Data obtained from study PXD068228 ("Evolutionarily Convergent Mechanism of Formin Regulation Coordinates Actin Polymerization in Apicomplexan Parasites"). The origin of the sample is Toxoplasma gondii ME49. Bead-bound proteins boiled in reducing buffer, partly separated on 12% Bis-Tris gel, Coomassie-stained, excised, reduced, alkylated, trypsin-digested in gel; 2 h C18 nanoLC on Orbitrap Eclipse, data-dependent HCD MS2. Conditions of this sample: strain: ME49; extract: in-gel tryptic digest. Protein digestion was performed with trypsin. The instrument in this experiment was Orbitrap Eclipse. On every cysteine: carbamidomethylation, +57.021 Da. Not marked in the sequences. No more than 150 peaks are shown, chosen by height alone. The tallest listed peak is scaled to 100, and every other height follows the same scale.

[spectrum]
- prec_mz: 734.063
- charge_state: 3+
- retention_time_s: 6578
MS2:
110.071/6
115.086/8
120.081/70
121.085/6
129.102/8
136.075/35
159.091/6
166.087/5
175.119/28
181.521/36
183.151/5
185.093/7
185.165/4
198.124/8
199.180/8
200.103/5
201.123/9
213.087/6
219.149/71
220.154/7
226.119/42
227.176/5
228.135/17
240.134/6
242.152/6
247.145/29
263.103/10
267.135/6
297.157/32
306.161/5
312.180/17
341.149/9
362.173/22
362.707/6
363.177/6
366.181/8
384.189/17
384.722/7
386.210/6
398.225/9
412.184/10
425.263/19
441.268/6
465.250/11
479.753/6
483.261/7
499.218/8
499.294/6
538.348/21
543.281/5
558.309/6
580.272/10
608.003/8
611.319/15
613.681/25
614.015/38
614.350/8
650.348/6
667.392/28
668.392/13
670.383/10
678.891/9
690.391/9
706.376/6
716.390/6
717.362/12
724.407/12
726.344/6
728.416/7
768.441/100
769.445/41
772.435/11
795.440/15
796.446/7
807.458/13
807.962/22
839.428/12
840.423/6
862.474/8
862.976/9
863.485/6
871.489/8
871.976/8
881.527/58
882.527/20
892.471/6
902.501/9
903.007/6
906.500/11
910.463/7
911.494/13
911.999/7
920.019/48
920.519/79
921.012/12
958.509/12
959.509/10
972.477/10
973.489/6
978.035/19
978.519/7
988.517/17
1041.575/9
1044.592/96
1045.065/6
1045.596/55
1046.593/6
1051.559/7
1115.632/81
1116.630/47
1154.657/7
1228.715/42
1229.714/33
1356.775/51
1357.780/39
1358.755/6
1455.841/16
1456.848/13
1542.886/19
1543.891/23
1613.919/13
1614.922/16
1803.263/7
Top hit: VFDPQASVQLAYITELLHR 0.99
Chemical formula: C101H158N26O29; Protein match: Transmembrane protein (TGME49_251770, S8EPD3); Location: 195-213; Protein's organism: Toxoplasma gondii; Precursor neutral mass: 2199.167 Da
Annotated peaks: 110.071 [immonium H]; 120.081 [immonium F]; 121.085 [immonium F+i]; 136.075 [immonium Y]; 175.119 [y1]; 185.093 [internal DP-CO]; 198.124 [internal PQ-CO]; 199.180 [internal LL-CO]; 200.103 [internal QA]; 213.087 [internal DP]; 219.149 [a2]; 220.154 [a2+i]; 226.119 [internal PQ]; 227.176 [internal LL]; 228.135 [internal VQ]; 242.152 [internal QL]; 247.145 [b2]; 263.103 [internal FD]; 297.157 [internal PQA]; 312.180 [y2]; 341.149 [internal DPQ]; 362.173 [b3]; 363.177 [b3+i]; 384.189 [internal PQAS]; 384.722 [y6(2+)]; 412.184 [internal DPQA]; 425.263 [y3]; 441.268 [y7(2+)]; 483.261 [internal PQASV]; 538.348 [y4]; 558.309 [y9(2+)]; 611.319 [internal PQASVQ]; 613.681 [y16(3+)]; 614.015 [y16(3+)+i]; 614.350 [y16(3+)+2i]; 667.392 [y5]; 668.392 [y5+i]; 670.383 [y11-NH3(2+)]; 678.891 [y11(2+)]; 728.416 [y12(2+)]; 768.441 [y6]; 769.445 [y6+i]; 807.458 [y14(2+)]; 807.962 [y14(2+)+i]; 862.474 [y15-H2O(2+)]; 862.976 [y15-NH3(2+)]; 871.489 [y15(2+)]; 881.527 [y7]; 882.527 [y7+i]; 911.494 [y16-NH3(2+)]; 911.999 [y16-NH3(2+)+i]; 920.019 [y16(2+)]; 920.519 [y16(2+)+i]; 921.012 [y16(2+)+2i]; 972.477 [b9]; 973.489 [b9+i]; 1044.592 [y8]; 1045.596 [y8+i]; 1046.593 [y8+2i]; 1115.632 [y9]; 1116.630 [y9+i]; 1228.715 [y10]; 1229.714 [y10+i]; 1356.775 [y11]; 1357.780 [y11+i]; 1455.841 [y12]; 1456.848 [y12+i]; 1542.886 [y13]; 1543.891 [y13+i]; 1613.919 [y14]; 1614.922 [y14+i]